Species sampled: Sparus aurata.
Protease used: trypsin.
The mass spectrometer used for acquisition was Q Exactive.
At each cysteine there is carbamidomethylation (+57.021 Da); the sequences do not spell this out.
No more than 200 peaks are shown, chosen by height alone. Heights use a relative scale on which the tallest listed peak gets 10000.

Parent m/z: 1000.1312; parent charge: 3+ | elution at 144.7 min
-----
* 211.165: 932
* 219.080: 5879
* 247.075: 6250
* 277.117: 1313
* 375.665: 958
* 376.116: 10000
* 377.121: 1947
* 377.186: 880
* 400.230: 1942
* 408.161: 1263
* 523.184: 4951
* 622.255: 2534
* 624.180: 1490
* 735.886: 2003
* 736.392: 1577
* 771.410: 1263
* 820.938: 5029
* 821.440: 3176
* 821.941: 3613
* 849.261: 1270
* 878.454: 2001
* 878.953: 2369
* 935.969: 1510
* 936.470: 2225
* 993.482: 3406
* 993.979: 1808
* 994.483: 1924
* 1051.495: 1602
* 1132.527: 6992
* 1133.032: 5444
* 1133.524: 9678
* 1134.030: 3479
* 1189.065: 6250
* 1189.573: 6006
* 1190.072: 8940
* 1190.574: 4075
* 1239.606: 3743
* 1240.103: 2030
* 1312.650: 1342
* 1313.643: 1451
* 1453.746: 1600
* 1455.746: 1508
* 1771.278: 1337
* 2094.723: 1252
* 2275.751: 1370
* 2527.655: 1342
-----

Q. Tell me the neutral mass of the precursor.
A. Result 2997.372 Da; calc: (m/z − 1.00728) × 3.

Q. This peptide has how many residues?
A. Peptide length = 25 residues.

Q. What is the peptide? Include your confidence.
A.
* DMEFVIYDDDDVAPFLEGLEERPQR, probability 99%

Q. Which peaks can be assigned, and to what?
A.
400.230 → y3
735.886 → y12(2+)
771.410 → y13(2+)
820.938 → y14(2+)
878.454 → y15(2+)
935.969 → y16(2+)
993.482 → y17(2+)
1132.527 → y19(2+)
1189.065 → y20(2+)
247.075 → b2
376.116 → b3
523.184 → b4
622.255 → b5
1453.746 → y12-NH3
219.080 → a2
277.117 → int EF
408.161 → int MEF
377.121 → b3 13C
736.392 → y12(2+) 13C
821.440 → y14(2+) 13C
821.941 → y14(2+) 13C2
878.953 → y15(2+) 13C
936.470 → y16(2+) 13C
993.979 → y17(2+) 13C
994.483 → y17(2+) 13C2
1133.032 → y19(2+) 13C
1133.524 → y19(2+) 13C2
1134.030 → y19(2+) 13C3
1189.573 → y20(2+) 13C
1190.072 → y20(2+) 13C2
1190.574 → y20(2+) 13C3

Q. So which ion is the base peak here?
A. m/z 376.116 represents b3, namely the first 3 residues (DME), charge 1+.

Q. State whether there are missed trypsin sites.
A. No missed sites.

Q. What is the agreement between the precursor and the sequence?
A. Computed m/z 1000.1307, giving +0.5 ppm error.